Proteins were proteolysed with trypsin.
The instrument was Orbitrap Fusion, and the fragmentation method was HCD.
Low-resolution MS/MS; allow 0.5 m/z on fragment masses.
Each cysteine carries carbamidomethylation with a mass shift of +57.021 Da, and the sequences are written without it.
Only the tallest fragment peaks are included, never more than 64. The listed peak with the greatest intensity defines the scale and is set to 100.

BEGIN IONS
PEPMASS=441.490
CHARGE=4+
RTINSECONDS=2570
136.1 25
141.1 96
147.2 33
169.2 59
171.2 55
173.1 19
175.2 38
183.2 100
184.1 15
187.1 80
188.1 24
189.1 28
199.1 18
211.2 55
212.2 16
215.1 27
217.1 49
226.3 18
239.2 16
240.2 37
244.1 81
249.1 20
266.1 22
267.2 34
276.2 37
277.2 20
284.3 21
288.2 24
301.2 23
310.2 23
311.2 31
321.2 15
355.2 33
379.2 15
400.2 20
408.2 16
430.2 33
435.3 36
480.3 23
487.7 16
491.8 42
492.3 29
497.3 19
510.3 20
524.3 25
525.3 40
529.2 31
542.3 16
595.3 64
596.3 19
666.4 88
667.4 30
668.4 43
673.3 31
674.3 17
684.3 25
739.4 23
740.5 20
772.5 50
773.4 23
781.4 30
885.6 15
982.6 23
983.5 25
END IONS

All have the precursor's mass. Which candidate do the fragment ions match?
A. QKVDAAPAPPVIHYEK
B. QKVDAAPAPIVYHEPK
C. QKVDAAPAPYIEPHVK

Option B: QKVDAAPAPIVYHEPK.

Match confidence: 98%
Assigned peaks: 244.1 -> y2, 187.1 -> y3 2+, 595.3 -> b6-H2O, 772.5 -> y6, 491.8 -> y8 2+, 147.2 -> y1, 673.3 -> y5, 781.4 -> b8, 136.1 -> imm Y, 524.3 -> b5-H2O, 773.4 -> y6 isotope, 982.6 -> y8, 510.3 -> y4, 226.3 -> y2-H2O, 674.3 -> y5 isotope, 408.2 -> y11 3+, 239.2 -> b2-H2O, 542.3 -> b5, 885.6 -> y7